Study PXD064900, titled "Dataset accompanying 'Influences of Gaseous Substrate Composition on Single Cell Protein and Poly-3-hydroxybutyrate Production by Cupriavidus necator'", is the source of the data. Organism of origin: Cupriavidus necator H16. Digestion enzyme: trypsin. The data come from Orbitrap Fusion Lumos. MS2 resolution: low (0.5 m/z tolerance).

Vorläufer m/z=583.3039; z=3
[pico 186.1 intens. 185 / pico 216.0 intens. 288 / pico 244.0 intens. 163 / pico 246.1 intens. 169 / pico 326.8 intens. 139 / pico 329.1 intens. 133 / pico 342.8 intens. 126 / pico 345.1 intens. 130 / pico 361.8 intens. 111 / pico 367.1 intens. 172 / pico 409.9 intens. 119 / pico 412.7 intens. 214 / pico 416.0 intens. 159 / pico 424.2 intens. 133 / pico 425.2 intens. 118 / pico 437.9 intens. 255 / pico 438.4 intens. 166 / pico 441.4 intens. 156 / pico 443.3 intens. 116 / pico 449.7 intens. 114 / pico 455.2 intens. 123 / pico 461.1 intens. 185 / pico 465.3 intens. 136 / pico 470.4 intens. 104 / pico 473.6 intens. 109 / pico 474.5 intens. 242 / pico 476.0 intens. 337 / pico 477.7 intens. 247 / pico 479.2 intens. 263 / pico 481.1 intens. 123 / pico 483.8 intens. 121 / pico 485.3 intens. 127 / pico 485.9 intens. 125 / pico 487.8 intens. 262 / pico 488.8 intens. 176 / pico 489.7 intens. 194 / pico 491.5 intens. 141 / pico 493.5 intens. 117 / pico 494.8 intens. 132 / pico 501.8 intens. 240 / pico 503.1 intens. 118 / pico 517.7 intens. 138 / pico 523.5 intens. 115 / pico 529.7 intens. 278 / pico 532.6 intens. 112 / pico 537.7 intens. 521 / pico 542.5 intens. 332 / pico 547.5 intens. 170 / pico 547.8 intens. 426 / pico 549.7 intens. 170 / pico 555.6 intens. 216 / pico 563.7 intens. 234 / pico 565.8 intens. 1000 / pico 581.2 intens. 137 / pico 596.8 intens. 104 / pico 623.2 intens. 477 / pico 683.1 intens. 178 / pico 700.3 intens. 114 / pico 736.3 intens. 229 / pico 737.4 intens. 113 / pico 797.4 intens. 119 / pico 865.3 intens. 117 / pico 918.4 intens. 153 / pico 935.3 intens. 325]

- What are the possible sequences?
  SQIDNAALAQLFTEAR 99%

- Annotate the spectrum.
  y2 +AR at 246.1, y4 +TE at 476.0, y5 +F at 623.2, y6 +L at 736.3, y8 +AQ at 935.3, b2 +SQ at 216.0, b3 +I at 329.1, b7 at 700.3, y6 iso1 at 737.4

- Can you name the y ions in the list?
  y2, y4, y5, y6 and y8.